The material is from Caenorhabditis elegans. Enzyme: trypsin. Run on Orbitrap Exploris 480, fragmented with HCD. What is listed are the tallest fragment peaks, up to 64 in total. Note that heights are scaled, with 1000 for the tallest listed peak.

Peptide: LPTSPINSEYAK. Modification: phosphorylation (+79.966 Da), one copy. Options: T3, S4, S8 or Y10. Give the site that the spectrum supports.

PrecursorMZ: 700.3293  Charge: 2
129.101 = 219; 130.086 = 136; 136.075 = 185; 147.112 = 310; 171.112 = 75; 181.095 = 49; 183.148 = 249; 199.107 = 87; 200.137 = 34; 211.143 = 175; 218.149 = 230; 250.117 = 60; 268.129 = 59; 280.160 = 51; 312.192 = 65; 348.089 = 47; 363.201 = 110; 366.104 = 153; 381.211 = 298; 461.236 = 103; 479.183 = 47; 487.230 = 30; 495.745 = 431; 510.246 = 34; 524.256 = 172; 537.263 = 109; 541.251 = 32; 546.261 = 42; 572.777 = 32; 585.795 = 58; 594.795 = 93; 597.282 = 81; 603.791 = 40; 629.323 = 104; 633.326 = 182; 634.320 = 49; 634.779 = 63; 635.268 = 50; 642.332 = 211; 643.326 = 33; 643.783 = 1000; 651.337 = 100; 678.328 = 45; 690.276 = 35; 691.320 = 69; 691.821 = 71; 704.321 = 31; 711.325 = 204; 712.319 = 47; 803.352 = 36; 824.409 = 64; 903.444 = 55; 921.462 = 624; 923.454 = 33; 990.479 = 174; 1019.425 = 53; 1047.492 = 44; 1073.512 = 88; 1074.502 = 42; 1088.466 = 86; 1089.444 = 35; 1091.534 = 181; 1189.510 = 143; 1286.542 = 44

Localization to S4 is in line with b3 at 312.192 and y9 at 1088.466; localization to T3 is not. The evidence from y8^2+ at 461.236, y5 at 597.282 and y6 at 711.325 fits S4 and not S8. Fits S4, not Y10: y8^2+ at 461.236, y5 at 597.282 and y6 at 711.325. The site turns out to be S4: LPTS(ph)PINSEYAK.

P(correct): 99%
Assigned peaks:
y11^2+: 643.78
y8: 921.46
y9-H3PO4^2+: 495.75
y1: 147.11
y3: 381.21
a2: 183.15
y2: 218.15
y1-H2O: 129.10
y6: 711.33
immonium Y: 136.08
y10-H3PO4: 1091.53
b2: 211.14
y9-H3PO4: 990.48
int PTS(ph): 366.10
y10: 1189.51
y1-NH3: 130.09
y3-H2O: 363.20
y8^2+: 461.24
parent-H3PO4^2+: 651.34
y11-H3PO4^2+: 594.80
int PT: 199.11
y9: 1088.47
y5: 597.28
int PT-CO: 171.11
parent-NH3^2+: 691.82
parent-H2O^2+: 691.32
b3: 312.19
y7: 824.41
y11-H2O^2+: 634.78
y8-H2O: 903.44
b9: 1019.43
y11-NH3^2+: 635.27
int PT-H2O: 181.10
b4: 479.18
y11: 1286.54
y10-H3PO4^2+: 546.26
y4: 510.25
y2-H2O: 200.14
int PINSEY: 704.32